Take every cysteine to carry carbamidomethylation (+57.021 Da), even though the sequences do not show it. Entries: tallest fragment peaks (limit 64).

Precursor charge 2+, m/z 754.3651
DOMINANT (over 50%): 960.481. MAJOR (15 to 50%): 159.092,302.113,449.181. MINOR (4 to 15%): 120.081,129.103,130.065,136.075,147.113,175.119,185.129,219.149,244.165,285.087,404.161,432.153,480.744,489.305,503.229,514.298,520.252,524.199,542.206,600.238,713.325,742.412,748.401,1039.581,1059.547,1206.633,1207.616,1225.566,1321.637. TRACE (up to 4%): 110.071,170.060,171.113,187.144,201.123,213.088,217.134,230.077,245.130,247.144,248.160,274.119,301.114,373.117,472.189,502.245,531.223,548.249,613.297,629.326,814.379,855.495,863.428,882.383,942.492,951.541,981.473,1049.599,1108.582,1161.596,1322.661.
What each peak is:
- y1, 147.113
- y2, 248.160
- y4, 489.305
- y6, 748.401
- y7, 863.428
- y8, 960.481
- y8++, 480.744
- y9, 1059.547
- y11, 1321.637
- b2, 302.113
- b3, 449.181
- b4, 548.249
- y1-H2O, 129.103
- a2, 274.119
- a4, 520.252
- int PD, 213.088
- int FV-CO, 219.149
- int FV, 247.144
- int PDC, 373.117
- int PDCVQL, 713.325
- immonium F, 120.081
- immonium W, 159.092
ID: WDFVPDCVQLTK
Reliability: confident
Next best: none close
Modified residues: only the fixed ones
Chemical formula: C69H102N16O20S
Share of listed intensity explained: 65%
Backbone bonds with an ion: 9 of 11
Stretches of unproven order: C7-V8, Q9-L10
Probably mixed in: ADNWQAM(ox)FKDPSILDPEIR [z=3] - y1 175.119, b3 301.114, y4 514.298, y5 629.326, y6 742.412, y7 855.495, y9 1039.581

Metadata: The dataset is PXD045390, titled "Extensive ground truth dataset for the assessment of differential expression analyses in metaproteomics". Proteins were subjected to digestion with trypsin. These are HCD spectra acquired on Orbitrap Exploris 480.